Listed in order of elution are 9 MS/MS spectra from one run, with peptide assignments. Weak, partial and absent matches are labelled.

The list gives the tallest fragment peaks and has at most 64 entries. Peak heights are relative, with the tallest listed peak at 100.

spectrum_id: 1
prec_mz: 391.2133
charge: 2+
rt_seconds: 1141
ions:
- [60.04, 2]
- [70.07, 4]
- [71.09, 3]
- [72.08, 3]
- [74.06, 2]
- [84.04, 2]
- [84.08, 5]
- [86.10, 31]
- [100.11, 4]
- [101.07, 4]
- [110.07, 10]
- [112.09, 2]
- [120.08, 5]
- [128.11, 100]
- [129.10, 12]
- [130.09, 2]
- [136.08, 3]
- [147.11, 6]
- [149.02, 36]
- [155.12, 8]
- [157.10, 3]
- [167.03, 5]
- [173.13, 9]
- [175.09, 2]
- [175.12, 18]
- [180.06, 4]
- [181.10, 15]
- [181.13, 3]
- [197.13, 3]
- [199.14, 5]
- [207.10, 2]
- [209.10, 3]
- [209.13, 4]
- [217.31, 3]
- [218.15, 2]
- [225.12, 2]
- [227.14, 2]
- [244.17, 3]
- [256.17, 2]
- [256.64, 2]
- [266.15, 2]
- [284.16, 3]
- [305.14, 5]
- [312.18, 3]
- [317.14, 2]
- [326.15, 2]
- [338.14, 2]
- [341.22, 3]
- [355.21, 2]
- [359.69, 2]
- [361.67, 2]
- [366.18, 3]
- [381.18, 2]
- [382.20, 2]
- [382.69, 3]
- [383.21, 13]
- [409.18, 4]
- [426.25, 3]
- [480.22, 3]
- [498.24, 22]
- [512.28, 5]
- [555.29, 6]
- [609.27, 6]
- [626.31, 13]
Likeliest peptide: [+42.0106]-LAEAHAK - moderate
Neutral mass: 780.412 Da
Peaks accounted for: 84.04 = imm. E-H2O; 84.08 = imm. K-NH3; 86.10 = imm. L/I; 110.07 = imm. H; 128.11 = a1; 129.10 = y1-H2O; 130.09 = y1-NH3; 147.11 = y1; 199.14 = a2; 209.13 = b2-H2O; 218.15 = y2; 227.14 = b2; 338.14 = int(EAH); 355.21 = y3; 409.18 = int(AEAH); 426.25 = y4; 555.29 = y5

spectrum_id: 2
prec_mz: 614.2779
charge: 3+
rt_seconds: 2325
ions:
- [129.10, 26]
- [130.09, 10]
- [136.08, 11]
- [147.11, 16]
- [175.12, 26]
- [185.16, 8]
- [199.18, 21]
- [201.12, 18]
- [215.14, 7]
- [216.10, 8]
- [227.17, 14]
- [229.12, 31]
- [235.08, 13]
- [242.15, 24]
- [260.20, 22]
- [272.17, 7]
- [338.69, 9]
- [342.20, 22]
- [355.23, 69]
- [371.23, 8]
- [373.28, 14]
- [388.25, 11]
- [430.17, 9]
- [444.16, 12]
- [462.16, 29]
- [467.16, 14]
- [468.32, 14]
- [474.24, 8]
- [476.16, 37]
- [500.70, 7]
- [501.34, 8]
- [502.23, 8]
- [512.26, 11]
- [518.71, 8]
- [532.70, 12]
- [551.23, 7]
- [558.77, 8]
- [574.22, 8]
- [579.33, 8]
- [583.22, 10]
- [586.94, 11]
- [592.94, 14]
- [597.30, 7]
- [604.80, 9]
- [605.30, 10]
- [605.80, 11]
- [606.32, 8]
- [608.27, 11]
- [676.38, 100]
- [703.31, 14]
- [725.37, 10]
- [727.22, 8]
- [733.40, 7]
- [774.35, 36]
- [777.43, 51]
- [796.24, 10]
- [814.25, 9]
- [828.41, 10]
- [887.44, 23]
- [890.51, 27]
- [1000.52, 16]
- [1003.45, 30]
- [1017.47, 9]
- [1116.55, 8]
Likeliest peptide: HN[-17.0265]NC[+57.0215]M[+15.9949]ASHLTPAVYAR - moderate; else HNN[-17.0265]C[+57.0215]M[+15.9949]ASHLTPAVYAR - very low
Same sequence; the site is what is uncertain.
Neutral mass: 1839.812 Da
Peaks accounted for for the leading candidate: 136.08 = imm. Y; 175.12 = y1; 235.08 = b2; 338.69 = y6 2+; 467.16 = b8-H2O 2+; 476.16 = b8 2+; 532.70 = b9 2+; 574.22 = b10-H2O 2+; 579.33 = y5; 583.22 = b10 2+; 592.94 = prec-CH4SO 3+; 608.27 = prec-H2O 3+; 676.38 = y6; 727.22 = b6; 777.43 = y7; 796.24 = b7-H2O; 814.25 = b7; 890.51 = y8

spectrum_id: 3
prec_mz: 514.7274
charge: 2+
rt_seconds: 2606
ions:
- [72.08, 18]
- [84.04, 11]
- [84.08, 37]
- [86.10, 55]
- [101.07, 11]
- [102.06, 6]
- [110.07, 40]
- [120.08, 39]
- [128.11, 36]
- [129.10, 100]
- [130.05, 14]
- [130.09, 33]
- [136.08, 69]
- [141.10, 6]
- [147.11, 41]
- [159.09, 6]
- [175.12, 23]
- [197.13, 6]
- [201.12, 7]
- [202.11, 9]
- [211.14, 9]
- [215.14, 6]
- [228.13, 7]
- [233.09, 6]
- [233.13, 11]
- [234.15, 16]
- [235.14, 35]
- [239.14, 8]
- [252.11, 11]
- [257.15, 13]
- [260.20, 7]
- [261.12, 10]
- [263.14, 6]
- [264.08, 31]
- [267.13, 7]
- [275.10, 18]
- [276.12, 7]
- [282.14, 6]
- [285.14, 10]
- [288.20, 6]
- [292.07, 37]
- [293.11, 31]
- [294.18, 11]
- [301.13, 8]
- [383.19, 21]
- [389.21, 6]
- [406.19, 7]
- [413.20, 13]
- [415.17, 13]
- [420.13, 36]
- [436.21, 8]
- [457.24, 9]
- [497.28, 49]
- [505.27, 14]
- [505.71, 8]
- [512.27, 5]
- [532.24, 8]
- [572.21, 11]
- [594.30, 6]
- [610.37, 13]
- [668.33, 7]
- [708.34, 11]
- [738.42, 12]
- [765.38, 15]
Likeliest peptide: [+42.0106]-DYNHYFK - moderate
Neutral mass: 1027.440 Da
Peaks accounted for: 84.08 = imm. K-NH3; 110.07 = imm. H; 120.08 = imm. F; 129.10 = y1-H2O; 130.05 = a1; 130.09 = y1-NH3; 136.08 = imm. Y; 147.11 = y1; 293.11 = a2; 294.18 = y2; 415.17 = int(YNH); 436.21 = y6 2+; 457.24 = y3; 572.21 = b4; 594.30 = y4; 708.34 = y5

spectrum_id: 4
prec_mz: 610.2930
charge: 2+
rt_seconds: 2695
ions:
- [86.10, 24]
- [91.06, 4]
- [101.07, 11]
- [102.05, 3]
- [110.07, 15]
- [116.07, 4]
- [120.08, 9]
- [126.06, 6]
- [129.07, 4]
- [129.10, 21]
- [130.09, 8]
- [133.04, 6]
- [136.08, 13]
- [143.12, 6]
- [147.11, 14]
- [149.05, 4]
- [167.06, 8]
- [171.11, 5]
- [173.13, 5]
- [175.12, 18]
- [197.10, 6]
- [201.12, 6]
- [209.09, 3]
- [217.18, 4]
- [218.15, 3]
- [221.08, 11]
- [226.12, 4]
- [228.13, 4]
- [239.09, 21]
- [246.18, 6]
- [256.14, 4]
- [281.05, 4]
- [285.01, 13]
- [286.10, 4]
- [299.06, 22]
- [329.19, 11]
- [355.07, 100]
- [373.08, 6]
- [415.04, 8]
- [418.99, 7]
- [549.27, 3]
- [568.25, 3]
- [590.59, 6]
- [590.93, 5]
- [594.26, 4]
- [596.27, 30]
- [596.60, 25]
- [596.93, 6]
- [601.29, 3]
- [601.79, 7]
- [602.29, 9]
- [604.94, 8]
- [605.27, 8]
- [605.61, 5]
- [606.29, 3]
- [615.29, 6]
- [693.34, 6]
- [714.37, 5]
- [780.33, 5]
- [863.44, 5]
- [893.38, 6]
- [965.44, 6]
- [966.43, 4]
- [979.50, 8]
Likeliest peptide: [+42.0106]-NEAGIVSC[+57.0215]TAR - very low
Neutral mass: 1218.571 Da
Peaks accounted for: 86.10 = imm. L/I; 102.05 = imm. E; 129.07 = a1; 133.04 = imm. C(cam); 175.12 = y1; 286.10 = b2; 329.19 = y3-H2O; 594.26 = y5; 601.29 = prec-H2O 2+; 693.34 = y6; 863.44 = y8

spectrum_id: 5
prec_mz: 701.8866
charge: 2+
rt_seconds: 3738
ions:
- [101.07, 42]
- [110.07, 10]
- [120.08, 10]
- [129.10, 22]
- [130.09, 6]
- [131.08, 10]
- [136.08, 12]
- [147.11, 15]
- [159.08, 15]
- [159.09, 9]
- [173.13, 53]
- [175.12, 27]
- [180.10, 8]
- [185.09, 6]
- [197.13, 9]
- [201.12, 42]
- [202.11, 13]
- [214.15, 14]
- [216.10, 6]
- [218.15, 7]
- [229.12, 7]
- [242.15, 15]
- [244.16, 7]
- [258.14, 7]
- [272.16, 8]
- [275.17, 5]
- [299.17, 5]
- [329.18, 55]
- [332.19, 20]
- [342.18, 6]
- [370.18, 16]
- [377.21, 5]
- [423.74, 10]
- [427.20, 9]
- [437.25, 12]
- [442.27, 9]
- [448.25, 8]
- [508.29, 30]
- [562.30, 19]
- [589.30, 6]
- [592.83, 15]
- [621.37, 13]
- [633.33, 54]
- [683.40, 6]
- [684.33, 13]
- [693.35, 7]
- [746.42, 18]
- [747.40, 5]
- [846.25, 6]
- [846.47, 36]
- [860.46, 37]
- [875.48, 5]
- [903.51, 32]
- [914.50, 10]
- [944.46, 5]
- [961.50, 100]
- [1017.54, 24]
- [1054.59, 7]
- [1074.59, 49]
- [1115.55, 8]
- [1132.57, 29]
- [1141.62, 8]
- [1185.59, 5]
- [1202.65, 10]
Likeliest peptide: SLQITNIANATTR - very high
Modifications: none | Molecular formula: C58H103N19O21 | Monoisotopic mass: 1401.7576 Da | Matched intensity: 53% | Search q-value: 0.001 | Protein match: Hydroxyacyl-coenzyme A dehydrogenase, mitochondrial (Hadh, Q61425) | Location: 150-162 | Neutral mass: 1401.759 Da | Peptide ends: one end was not made by the enzyme
Peaks accounted for: 101.07 = imm. Q; 173.13 = a2; 175.12 = y1; 201.12 = b2; 214.15 = int(LQ-CO); 216.10 = int(TN); 242.15 = int(LQ); 299.17 = int(NIA); 329.18 = b3; 377.21 = y3; 442.27 = b4; 448.25 = y4; 562.30 = y5; 592.83 = y11-H2O 2+; 633.33 = y6; 746.42 = y7; 860.46 = y8; 961.50 = y9; 1074.59 = y10; 1202.65 = y11

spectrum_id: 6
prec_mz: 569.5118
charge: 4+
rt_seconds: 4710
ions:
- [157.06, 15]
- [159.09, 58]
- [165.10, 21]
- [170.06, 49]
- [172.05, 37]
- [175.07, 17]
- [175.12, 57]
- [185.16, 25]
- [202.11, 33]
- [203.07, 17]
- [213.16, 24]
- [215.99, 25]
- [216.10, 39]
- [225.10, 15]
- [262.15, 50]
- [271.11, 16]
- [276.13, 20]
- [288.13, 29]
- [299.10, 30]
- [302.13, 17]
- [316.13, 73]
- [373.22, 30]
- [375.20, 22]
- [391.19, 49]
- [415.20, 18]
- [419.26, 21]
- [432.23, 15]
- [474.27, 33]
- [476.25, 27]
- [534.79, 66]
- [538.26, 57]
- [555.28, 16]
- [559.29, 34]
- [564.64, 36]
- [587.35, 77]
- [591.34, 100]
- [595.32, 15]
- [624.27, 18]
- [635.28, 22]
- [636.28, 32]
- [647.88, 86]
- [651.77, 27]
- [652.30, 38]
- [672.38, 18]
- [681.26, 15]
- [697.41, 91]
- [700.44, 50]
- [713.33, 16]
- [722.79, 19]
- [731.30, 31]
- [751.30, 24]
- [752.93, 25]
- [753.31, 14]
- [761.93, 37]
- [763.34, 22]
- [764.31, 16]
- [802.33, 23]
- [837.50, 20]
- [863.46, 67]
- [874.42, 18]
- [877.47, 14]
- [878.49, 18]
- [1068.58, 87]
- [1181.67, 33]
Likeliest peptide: KEFPGLSDVTIAEVDC[+57.0215]TAER + a calcium ion in place of two protons (+37.947 Da) (site open) - low
Neutral mass: 2274.018 Da
Peaks accounted for: 175.12 = y1; 375.20 = y3; 476.25 = y4; 559.29 = b5; 636.28 = y5; 651.77 = y11 2+; 713.33 = b13 2+; 751.30 = y6; 802.33 = y14 2+

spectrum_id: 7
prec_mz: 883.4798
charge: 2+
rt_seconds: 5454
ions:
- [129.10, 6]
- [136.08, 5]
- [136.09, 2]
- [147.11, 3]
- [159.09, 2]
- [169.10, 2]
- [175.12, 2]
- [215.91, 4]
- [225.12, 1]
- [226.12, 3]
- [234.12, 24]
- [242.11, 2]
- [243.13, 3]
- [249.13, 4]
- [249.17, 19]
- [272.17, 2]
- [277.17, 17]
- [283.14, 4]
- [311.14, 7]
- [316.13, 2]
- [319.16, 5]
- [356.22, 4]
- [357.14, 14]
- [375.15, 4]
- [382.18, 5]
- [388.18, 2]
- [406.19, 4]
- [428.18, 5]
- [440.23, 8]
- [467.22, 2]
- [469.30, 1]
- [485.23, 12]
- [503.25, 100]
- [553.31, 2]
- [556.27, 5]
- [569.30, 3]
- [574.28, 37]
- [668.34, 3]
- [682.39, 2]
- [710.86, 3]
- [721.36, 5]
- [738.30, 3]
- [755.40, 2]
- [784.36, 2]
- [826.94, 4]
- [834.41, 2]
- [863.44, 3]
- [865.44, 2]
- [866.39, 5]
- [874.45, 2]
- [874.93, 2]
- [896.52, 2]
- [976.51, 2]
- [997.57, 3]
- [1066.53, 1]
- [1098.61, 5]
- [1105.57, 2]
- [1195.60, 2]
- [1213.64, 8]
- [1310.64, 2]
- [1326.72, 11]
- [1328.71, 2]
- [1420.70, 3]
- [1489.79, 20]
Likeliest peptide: [+26.0157]-IHYLDTTTLIEPAPR - moderate
Neutral mass: 1764.945 Da
Peaks accounted for: 136.08 = imm. Y; 175.12 = y1; 249.17 = a2; 272.17 = y2; 277.17 = b2; 356.22 = int(LIE); 440.23 = b3; 553.31 = b4; 569.30 = y5; 668.34 = b5; 682.39 = y6; 896.52 = y8; 997.57 = y9; 1098.61 = y10; 1213.64 = y11; 1326.72 = y12; 1489.79 = y13

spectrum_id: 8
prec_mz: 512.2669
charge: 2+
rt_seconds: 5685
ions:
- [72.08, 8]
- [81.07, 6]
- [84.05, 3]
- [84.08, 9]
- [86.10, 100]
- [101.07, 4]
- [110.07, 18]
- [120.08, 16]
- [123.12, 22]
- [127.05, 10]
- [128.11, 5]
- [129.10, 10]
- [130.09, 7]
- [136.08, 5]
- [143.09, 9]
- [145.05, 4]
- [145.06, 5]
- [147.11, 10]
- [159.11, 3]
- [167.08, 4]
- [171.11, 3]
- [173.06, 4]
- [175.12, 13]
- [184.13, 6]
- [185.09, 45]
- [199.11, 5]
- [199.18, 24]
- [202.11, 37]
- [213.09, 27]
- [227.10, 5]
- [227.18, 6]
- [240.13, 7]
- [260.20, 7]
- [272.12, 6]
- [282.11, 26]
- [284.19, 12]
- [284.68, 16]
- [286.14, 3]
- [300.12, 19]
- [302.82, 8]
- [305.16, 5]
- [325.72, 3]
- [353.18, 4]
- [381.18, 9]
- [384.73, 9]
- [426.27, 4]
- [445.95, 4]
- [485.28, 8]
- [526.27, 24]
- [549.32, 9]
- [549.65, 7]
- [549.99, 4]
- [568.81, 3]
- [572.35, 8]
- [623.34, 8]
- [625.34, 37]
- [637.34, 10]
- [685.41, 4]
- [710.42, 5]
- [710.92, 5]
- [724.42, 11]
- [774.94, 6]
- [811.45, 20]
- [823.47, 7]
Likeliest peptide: [+26.0157]-DASVVGFFR - high
Modifications: an acetaldehyde adduct on the N-terminus | Monoisotopic mass: 1022.5185 Da | Matched intensity: 35% | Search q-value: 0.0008 | Protein match: Protein disulfide-isomerase A3 (Pdia3, P27773) | Location: 153-161 | Neutral mass: 1022.519 Da
Peaks accounted for: 72.08 = imm. V; 120.08 = imm. F; 175.12 = y1; 185.09 = a2; 213.09 = b2; 272.12 = a3; 282.11 = b3-H2O; 300.12 = b3; 305.16 = y2-NH3; 381.18 = b4-H2O; 526.27 = y4; 625.34 = y5; 724.42 = y6; 811.45 = y7

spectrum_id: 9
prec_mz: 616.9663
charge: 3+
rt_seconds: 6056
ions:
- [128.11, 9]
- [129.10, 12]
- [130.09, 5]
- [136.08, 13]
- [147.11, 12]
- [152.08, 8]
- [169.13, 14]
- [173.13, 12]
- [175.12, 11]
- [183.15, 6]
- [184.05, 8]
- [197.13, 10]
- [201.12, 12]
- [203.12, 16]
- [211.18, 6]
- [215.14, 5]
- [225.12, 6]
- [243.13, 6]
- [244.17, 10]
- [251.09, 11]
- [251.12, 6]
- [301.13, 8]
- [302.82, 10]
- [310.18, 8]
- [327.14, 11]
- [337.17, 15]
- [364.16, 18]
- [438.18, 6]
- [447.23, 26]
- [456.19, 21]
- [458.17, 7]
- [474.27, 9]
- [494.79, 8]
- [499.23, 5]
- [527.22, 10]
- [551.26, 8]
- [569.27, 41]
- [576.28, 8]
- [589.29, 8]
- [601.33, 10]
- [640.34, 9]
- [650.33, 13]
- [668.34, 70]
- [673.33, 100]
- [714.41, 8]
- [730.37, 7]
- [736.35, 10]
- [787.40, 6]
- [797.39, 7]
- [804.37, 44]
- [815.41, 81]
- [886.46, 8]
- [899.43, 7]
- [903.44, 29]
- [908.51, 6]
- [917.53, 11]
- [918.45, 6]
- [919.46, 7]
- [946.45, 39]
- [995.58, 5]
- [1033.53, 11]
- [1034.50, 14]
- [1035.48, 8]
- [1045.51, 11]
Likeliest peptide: [+42.0106]-HFELVFMVMPEHYK - moderate
Neutral mass: 1847.877 Da
Peaks accounted for: 129.10 = y1-H2O; 130.09 = y1-NH3; 136.08 = imm. Y; 147.11 = y1; 152.08 = a1; 215.14 = int(EL-CO); 225.12 = int(EL-H2O); 243.13 = int(EL); 301.13 = int(HY); 310.18 = y2; 327.14 = b2; 337.17 = y5 2+; 364.16 = int(PEH); 438.18 = b3-H2O; 447.23 = y3; 456.19 = b3; 527.22 = int(PEHY); 551.26 = b4-H2O; 569.27 = b4; 576.28 = y4; 640.34 = a5; 650.33 = b5-H2O; 668.34 = b5; 673.33 = y5; 797.39 = b6-H2O; 804.37 = y6; 815.41 = b6; 903.44 = y7; 918.45 = a7; 946.45 = b7; 1045.51 = b8

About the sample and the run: Biological source: Mus musculus. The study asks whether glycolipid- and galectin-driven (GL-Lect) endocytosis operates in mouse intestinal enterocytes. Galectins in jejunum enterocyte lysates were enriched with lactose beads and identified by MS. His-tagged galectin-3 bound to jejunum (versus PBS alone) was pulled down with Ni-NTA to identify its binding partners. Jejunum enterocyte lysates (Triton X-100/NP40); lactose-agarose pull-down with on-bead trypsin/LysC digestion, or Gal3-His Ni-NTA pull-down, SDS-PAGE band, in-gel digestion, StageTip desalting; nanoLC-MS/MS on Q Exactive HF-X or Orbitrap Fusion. Conditions of this sample: strain: C57BL/6; material: jejunum enterocytes. The peptides result from digestion with trypsin. The experiment used HCD for fragmentation.